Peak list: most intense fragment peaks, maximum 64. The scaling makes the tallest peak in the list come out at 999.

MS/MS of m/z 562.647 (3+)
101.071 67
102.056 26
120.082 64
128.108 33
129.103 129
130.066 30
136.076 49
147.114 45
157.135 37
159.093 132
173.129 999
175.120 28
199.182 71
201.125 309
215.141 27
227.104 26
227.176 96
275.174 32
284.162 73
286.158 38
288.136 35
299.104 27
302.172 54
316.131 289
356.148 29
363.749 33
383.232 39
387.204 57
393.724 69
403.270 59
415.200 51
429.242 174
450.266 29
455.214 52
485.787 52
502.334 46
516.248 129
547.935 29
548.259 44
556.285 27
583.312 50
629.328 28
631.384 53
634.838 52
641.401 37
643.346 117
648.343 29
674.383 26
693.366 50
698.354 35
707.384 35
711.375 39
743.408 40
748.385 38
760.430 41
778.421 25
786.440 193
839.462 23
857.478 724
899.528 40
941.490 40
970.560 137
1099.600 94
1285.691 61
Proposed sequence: TVTVWEIPEEVKQK (99%)
Monoisotopic mass: 1684.9036 Da
Backbone bonds with an ion: 12 of 13
Protein's organism: Acididesulfobacillus acetoxydans
Residues the ladder does not order: T1-V2
Identified fragments: {"y1": 147.114, "y2": 275.174, "y3": 403.270, "y4": 502.334, "y5": 631.384, "y6": 760.430, "y7": 857.478, "y7^2+": 429.242, "y8": 970.560, "y8^2+": 485.787, "y9": 1099.600, "y10": 1285.691, "y10^2+": 643.346, "y12^2+": 743.408, "b2": 201.125, "b3": 302.172, "y1-H2O": 129.103, "y7-H2O": 839.462, "y10-NH3^2+": 634.838, "b3-H2O": 284.162, "b4-H2O": 383.232, "b6-H2O": 698.354, "a2": 173.129, "internal PE": 227.104, "internal VW": 286.158, "internal WE-CO": 288.136, "internal WE": 316.131, "internal PEE": 356.148, "internal TVW": 387.204, "internal VWE": 415.200, "internal PEEV": 455.214, "internal TVWE": 516.248, "internal PEEVK": 583.312, "internal PEEVKQ": 711.375, "imm(Q)": 101.071, "imm(E)": 102.056, "imm(W)": 159.093}

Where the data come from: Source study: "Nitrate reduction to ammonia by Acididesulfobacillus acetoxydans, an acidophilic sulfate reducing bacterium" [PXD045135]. Source organism: Acididesulfobacillus acetoxydans. Recorded for this sample: strain: DSM 29876; material: cells; medium: anoxic basal medium with glycerol and yeast extract; time: mid-exponential phase; treatment: nitrate as electron acceptor (20 mM nitrate). The sample was digested using trypsin. Mass spectrometer: Orbitrap Exploris 480. Fragmentation method: HCD.